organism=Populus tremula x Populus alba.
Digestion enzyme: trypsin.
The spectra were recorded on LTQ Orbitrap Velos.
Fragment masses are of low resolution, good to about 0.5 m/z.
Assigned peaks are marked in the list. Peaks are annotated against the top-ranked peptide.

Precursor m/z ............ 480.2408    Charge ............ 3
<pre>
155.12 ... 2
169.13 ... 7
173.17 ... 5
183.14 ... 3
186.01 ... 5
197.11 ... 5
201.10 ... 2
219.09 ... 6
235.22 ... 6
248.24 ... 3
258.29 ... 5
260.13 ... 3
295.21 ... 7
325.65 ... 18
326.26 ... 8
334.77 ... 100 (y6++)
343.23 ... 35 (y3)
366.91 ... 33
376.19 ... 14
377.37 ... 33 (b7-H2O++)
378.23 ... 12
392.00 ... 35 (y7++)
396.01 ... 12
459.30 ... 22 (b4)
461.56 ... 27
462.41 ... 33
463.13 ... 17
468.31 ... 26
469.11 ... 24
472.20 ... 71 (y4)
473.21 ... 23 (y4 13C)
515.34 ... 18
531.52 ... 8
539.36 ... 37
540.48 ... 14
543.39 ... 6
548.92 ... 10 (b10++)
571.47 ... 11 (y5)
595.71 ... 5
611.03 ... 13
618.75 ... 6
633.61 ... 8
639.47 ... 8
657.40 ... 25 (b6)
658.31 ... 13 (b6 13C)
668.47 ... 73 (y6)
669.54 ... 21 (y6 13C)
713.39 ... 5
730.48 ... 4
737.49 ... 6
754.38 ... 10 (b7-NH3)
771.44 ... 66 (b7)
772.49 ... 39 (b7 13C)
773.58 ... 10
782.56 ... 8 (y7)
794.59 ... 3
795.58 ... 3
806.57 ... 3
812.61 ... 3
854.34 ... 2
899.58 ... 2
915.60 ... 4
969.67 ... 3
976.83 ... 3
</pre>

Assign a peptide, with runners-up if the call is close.
HYGTPTNPVEPAR, 0.99